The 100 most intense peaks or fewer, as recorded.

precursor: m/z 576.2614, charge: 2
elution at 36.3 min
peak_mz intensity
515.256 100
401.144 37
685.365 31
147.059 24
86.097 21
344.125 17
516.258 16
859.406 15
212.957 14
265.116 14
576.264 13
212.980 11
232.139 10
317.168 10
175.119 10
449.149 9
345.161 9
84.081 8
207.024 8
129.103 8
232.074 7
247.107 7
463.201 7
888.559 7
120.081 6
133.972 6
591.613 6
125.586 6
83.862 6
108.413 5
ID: EYC[+71.0371]GIPGEGR 99%
Molecular formula: C48H74N14O17S; Theoretical neutral mass: 1150.5077 Da; Error: +0.5 ppm; Matched intensity: 54%; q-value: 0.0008; Protein: Protein AMBP (AMBP, A0AAA9TKR8); Position in protein: 335-344; Taxon: Bos taurus; Observed mass: 1150.508 Da
Marked peaks:
  86.10 imm. L/I
  175.12 y1
  232.07 internal C[+71.0371]G
  232.14 y2
  265.12 a2
  345.16 internal C[+71.0371]GI
  449.15 b3-H2O
  515.26 y5
  516.26 y5 13C
  685.37 y7
  859.41 y8

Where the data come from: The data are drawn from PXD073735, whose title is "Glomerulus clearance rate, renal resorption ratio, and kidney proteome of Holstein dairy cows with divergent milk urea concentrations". Sample source (organism): Bos taurus. The sample: strain: German Holstein; material: kidney cortex and medulla; medium: total mixed ration, 15% crude protein. The proteins had been digested by trypsin. Instrument | Q Exactive HF.